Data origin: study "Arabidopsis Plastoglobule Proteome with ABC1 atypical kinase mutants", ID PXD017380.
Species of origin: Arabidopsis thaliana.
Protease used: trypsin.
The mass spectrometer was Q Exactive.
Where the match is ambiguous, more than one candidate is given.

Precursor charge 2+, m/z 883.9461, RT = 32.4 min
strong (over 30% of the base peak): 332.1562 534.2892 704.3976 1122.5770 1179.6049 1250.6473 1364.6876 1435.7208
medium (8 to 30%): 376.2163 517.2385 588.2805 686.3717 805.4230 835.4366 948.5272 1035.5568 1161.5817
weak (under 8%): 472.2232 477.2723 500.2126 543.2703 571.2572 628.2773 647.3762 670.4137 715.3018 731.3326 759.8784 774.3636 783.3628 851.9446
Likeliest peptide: AIM(+15.99)ANAGSSLMGIGTATGK, probability 0.99
Elemental formula: C72H127N21O26S2 | Calculated monoisotopic mass: 1765.8703 Da | Precursor error: +4.2 ppm | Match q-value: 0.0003 | Measured neutral mass: 1765.878 Da | Stretches of unproven order: A1-M3, A16-K19
Assignments: y(13) = 1179.60, y(15) = 1364.69, y(16) = 1435.72, y(14) = 1250.65, y(6) = 534.29, y(8) = 704.40, y(12) = 1122.58, y(9) = 835.44, y(11) = 1035.56, b(6) = 588.28, y(10) = 948.53, y(13)-H2O = 1161.58, y(4) = 376.22, y(8)-H2O = 686.37, b(5) = 517.24, y(7) = 647.38, y(17)-NH3 2+ = 783.36, b(6)-NH3 = 571.26, b(8)-NH3 = 715.30, precursor-CH4SO 2+ = 851.94, b(5)-NH3 = 500.21, y(5) = 477.27, b(7)-NH3 = 628.28